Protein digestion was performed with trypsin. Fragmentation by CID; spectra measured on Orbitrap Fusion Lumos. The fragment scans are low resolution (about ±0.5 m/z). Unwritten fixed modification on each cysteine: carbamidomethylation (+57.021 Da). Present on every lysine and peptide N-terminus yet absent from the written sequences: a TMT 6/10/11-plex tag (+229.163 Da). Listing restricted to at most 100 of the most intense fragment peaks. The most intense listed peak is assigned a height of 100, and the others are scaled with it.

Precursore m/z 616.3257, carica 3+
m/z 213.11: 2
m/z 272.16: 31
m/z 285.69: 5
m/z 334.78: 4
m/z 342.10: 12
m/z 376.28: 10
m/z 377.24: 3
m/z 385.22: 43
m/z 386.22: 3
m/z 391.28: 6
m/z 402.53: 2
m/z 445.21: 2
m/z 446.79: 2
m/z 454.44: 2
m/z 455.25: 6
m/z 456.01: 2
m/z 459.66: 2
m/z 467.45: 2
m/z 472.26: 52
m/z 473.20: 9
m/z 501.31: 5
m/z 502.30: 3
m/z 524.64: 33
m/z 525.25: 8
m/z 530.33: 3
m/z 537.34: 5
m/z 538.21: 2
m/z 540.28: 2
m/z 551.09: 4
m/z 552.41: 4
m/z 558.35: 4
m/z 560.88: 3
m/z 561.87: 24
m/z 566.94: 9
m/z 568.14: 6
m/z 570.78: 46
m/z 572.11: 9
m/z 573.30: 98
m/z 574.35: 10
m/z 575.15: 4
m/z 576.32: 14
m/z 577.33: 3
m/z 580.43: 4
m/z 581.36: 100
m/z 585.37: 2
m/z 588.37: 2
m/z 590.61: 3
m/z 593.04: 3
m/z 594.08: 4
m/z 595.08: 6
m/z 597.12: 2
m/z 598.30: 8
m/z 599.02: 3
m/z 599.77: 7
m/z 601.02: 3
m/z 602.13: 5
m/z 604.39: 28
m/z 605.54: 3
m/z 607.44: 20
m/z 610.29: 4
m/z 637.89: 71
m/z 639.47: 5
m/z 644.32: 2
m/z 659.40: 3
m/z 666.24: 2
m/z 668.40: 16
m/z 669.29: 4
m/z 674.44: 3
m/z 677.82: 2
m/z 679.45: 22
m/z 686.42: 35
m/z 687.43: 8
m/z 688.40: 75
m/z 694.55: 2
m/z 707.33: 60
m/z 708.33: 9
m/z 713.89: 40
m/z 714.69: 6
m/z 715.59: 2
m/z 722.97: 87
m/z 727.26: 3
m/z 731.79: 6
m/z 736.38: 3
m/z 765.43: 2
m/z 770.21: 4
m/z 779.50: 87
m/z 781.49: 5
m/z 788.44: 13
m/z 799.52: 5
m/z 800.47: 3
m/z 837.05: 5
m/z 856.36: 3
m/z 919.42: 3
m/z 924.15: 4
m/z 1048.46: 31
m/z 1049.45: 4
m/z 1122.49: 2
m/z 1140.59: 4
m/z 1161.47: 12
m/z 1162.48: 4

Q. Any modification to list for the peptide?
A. No reportable modification.

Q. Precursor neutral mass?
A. 1845.955 Da; that is (m/z − 1.00728) times 3.

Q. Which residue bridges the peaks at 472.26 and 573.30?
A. The gap is 101.04, which matches threonine (T), residue mass 101.05.

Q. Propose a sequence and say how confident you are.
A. QSMMPDELLTSLPR - 99%

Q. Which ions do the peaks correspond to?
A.
272.16	y2
385.22	y3
386.22	y3 isotope
445.21	b2
455.25	y4-NH3
472.26	y4
473.20	y4 isotope
524.64	b7(2+)
561.87	y10-H2O(2+)
570.78	y10(2+)
572.11	b8-H2O(2+)
573.30	y5
574.35	y5 isotope
576.32	b3
577.33	b3 isotope
581.36	b8(2+)
637.89	b9(2+)
668.40	y6-H2O
669.29	y6-H2O isotope
679.45	b10-H2O(2+)
686.42	y6
687.43	y6 isotope
688.40	b10(2+)
707.33	b4
708.33	b4 isotope
722.97	b11-H2O(2+)
779.50	b12-H2O(2+)
788.44	b12(2+)
799.52	y7
800.47	y7 isotope
919.42	b6
1048.46	b7
1049.45	b7 isotope
1140.59	y10
1161.47	b8
1162.48	b8 isotope

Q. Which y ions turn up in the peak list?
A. y2, y3, y4, y5, y6, y7 and y10.